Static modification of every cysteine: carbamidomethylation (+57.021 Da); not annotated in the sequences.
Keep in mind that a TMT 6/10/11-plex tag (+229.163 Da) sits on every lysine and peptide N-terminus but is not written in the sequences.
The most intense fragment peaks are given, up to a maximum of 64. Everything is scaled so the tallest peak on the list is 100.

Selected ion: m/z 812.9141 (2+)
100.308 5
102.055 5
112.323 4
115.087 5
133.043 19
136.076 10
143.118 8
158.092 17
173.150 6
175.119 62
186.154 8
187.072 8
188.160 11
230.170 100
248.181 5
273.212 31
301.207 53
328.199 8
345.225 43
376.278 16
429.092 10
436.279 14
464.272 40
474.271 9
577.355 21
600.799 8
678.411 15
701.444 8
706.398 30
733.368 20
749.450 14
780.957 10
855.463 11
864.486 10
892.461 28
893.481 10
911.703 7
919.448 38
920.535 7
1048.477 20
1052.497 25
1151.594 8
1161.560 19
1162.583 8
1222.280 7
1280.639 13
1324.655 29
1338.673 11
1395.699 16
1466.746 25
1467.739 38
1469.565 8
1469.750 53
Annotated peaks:
y1: 175.12
y3: 345.23
y4: 474.27
y6: 733.37
y9: 1048.48
y10: 1161.56
b1: 301.21
b2: 464.27
b3: 577.36
b4: 706.40
b6: 892.46
b7: 1052.50
y1-NH3: 158.09
y3-NH3: 328.20
a1: 273.21
a2: 436.28
internal EG: 187.07
immonium E: 102.06
immonium C(cam): 133.04
immonium Y: 136.08
tag ion: 230.17
Proposed peptides:
- AYLEGECVEGLR - 99%
Elemental formula: C67[13C]4H114N17[15N]O23S
Calculated monoisotopic mass: 1623.8129 Da
Intensity explained: 57%
Bond coverage: 9 of 11
Measured neutral mass: 1623.814 Da

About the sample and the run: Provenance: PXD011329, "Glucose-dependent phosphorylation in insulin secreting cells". The sample was sourced from Rattus norvegicus. Experimental condition: strain: INS-1E; material: cell lysate; medium: Krebs-Ringer bicarbonate HEPES buffer; multiplexed conditions: high glucose 16.7 mM and low glucose 2.5 mM at 5, 30 and 60 min. Digested with trypsin. Instrument of acquisition: LTQ Orbitrap Elite.